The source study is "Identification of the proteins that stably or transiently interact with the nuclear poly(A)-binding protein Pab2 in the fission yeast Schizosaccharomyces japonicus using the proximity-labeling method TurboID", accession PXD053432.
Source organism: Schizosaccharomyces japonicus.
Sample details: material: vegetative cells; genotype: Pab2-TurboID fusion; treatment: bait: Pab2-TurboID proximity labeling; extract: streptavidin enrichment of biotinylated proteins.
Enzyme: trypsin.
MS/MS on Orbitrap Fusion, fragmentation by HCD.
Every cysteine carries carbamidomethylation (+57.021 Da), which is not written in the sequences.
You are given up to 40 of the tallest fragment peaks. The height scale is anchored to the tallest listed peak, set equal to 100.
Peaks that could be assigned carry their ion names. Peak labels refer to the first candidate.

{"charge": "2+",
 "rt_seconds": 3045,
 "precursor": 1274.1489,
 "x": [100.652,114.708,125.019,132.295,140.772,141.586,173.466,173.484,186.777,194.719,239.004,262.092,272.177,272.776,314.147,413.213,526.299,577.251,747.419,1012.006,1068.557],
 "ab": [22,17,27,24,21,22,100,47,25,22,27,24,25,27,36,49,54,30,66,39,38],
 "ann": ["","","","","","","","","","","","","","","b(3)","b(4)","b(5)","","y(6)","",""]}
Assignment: NAQVILASTDSEYSHLAFINTPR [60%]